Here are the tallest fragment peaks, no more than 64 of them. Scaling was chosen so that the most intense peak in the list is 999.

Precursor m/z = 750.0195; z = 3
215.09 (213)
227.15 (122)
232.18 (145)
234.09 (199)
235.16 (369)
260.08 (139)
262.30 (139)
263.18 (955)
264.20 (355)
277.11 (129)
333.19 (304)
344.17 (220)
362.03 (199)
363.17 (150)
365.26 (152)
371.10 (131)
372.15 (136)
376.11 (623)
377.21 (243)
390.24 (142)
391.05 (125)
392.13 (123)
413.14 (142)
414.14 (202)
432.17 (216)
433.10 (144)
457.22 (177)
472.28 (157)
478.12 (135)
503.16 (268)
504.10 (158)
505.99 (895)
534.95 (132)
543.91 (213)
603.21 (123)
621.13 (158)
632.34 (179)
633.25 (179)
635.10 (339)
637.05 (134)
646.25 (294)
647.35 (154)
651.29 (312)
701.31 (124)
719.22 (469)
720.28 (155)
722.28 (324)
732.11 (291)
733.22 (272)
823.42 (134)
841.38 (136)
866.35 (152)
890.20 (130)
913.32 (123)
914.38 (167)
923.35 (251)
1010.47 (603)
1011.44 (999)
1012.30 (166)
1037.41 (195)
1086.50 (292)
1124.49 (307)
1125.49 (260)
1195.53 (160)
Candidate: MTEMGAYGLVASNGFSEAVTGR
Estimated confidence: firm
Formula: C95H150N26O33S2
Monoisotopic mass: 2247.0300 Da
Matched intensity: 24%
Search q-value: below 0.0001
From protein: Toxin YwqJ (ywqJ, P96722)
Organism: Bacillus subtilis
Measured neutral mass: 2247.037 Da
Ion assignments:
  719.22 y7
  1124.49 y11 or b11
  333.19 y3
  503.16 y5
  923.35 y9
  432.17 y4
  215.09 y2-17 or b2-18
  414.14 y4-18
  362.03 b3
  1037.41 y10
  632.34 y6
  1195.53 y12
  621.13 b6
  720.28 y7 iso1
  866.35 y8
  232.18 y2
  701.31 y7-18
  603.21 b6-18

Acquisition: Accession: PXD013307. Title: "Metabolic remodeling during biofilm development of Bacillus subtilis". The material is from Bacillus subtilis subsp. subtilis NCIB 3610 = ATCC 6051 = DSM 10. Sample conditions: strain: NCIB 3610; material: pellicle biofilm cells; time: 32 h. The peptides result from digestion with trypsin. The data were collected using HCD fragmentation. Fragment tolerance: 0.5 m/z.